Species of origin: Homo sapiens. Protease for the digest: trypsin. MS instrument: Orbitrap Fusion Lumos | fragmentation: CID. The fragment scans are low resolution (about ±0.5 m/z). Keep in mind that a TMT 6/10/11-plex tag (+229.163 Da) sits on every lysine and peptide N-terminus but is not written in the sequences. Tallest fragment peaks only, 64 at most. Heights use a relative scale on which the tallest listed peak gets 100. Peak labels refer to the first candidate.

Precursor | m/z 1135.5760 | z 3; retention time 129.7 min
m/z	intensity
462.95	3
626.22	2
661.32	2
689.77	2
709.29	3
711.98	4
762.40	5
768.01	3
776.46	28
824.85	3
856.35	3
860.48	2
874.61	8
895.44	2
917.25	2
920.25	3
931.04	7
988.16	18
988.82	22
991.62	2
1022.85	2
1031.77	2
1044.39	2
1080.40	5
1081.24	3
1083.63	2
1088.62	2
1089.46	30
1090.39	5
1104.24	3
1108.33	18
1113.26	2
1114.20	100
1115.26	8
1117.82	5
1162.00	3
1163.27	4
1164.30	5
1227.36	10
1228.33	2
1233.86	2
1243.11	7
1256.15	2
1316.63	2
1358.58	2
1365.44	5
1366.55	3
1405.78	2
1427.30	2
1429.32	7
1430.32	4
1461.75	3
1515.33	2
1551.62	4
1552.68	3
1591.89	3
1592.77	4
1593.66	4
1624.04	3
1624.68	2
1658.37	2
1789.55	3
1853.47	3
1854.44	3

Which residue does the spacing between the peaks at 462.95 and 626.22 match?
The two peaks differ by 163.27; this matches tyrosine (Y), residue mass 163.06.

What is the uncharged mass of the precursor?
A neutral mass of 3403.706 Da follows from (m/z − 1.00728) × 3.

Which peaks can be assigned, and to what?
* 1089.46 = b15^2
* 776.46 = b9^2
* 988.82 = b13^2
* 1227.36 = y8
* 1243.11 = b18^2
* 931.04 = b12^2
* 1429.32 = y10
* 1117.82 = b16^2
* 1430.32 = y10+i
* 1551.62 = b9
* 1552.68 = b9+i
* 824.85 = b10^2
* 920.25 = y5
* 462.95 = y2
* 661.32 = b7^2
* 1316.63 = b19^2
* 626.22 = y3
* 1228.33 = y8+i
* 1031.77 = b14^2

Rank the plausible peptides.
1) TELNYKNTEPVLDSDGSYFM[Oxidation]YSK	high, 99%

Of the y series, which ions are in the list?
y2, y3, y5, y8 and y10.

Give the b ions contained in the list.
b7, b9, b10, b12, b13, b14, b15, b16, b18 and b19.

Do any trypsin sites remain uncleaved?
The count is 1, after K6.

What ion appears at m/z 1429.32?
The ion y10 gives the peak at m/z 1429.32; it corresponds to the last 10 residues (SDGSYFMYSK), charge 1+.